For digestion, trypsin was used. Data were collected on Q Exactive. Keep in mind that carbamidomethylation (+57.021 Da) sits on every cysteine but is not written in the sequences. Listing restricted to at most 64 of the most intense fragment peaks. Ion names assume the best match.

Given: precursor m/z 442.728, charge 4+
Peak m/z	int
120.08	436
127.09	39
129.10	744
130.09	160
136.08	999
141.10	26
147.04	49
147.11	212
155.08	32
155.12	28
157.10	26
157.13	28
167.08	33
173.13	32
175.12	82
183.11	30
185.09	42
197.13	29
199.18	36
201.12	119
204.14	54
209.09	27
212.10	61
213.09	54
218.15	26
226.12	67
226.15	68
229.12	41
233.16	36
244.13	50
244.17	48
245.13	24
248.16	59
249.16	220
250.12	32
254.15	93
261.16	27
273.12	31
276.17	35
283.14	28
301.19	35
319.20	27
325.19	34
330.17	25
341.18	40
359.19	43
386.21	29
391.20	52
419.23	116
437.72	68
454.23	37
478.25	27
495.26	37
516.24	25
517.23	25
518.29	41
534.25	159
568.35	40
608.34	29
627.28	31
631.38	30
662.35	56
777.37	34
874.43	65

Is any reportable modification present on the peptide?
Yes, the peptide is modified: deamidation on N11.

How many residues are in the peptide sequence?
The peptide has 15 residues.

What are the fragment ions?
{"y1 +K": 147.11, "y2 +T": 248.16, "y4 +GN": 419.23, "y5 +N[Deamidated]": 534.25, "y6 +K": 662.35, "y7 +D": 777.37, "y8 +P": 874.43, "y8²⁺": 437.72, "y1-H2O": 129.10, "y1-NH3": 130.09, "y5-H2O": 516.24, "y5-NH3": 517.23, "a2": 249.16, "internal PD-CO": 185.09, "internal DL-CO": 201.12, "internal NP": 212.10, "internal PD": 213.09, "internal DL": 229.12, "internal KD": 244.13, "internal FK": 276.17, "internal LNP": 325.19, "internal PDK": 341.18, "internal FKD": 391.20, "imm F": 120.08, "imm Y": 136.08}

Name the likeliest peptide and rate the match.
YIFKDLNPDKN[Deamidated]GNTK - 95%

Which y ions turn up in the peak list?
y1, y2, y4, y5, y6, y7 and y8.

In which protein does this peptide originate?
Iron compound ABC transporter, periplasmic iron compound-binding protein, putative (TDE_0748, Q73PP9), residues 271 to 285.